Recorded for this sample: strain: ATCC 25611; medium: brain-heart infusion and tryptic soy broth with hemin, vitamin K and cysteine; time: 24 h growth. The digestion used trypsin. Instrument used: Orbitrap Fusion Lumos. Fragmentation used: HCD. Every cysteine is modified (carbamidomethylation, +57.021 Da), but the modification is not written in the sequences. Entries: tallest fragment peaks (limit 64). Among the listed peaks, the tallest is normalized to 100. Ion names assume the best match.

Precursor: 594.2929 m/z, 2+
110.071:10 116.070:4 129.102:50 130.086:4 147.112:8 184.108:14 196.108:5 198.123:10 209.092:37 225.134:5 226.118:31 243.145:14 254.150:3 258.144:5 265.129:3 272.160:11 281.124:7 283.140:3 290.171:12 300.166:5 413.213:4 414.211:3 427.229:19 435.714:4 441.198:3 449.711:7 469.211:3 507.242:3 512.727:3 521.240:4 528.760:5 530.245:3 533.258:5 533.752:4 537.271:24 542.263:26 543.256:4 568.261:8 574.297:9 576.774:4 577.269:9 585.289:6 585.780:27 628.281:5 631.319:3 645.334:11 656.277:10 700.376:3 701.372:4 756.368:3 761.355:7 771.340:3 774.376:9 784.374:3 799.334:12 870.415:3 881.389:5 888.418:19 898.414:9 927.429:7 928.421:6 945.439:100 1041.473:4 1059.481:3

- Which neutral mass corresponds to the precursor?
  1186.571 Da. Working: subtract the proton mass 1.00728 from the m/z, then multiply by 2.

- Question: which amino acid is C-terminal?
  Lysine [K].

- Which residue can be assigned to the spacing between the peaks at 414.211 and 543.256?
  The residue matching the gap of 129.045 is glutamate (E), residue mass 129.043.

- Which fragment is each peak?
  147.11 (y1+ +K) | 290.17 (y2+ +E[Methyl]) | 427.23 (y3+ +H) | 574.30 (y4+ +F) | 645.33 (y5+ +A) | 774.38 (y6+ +E) | 888.42 (y7+ +N) | 945.44 (y8+ +G) | 537.27 (y9++ +K) | 243.15 (b2+ +NK) | 300.17 (b3+ +G) | 414.21 (b4+ +N) | 543.26 (b5+ +E) | 761.36 (b7+ +AF) | 898.41 (b8+ +H) | 449.71 (b8++) | 1041.47 (b9+ +E[Methyl]) | 521.24 (b9++) | 129.10 (y1-H2O+) | 130.09 (y1-NH3+) | 272.16 (y2-H2O+) | 756.37 (y6-H2O+) | 870.42 (y7-H2O+) | 927.43 (y8-H2O+) | 928.42 (y8-NH3+) | 528.76 (y9-NH3++) | 225.13 (b2-H2O+) | 226.12 (b2-NH3+) | 283.14 (b3-NH3+) | 881.39 (b8-NH3+) | 441.20 (b8-NH3++) | 512.73 (b9-NH3++) | 585.29 (p-H2O++) | 585.78 (p-NH3++) | 281.12 (internal HE[Methyl]) | 110.07 (immonium H)

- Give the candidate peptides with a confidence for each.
  NKGNEAFHE[Methyl]K, probability 0.90

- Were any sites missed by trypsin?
  The peptide has 1, after K2.

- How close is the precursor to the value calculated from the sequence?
  m/z calculated: 594.2938. Resulting error: -1.5 ppm.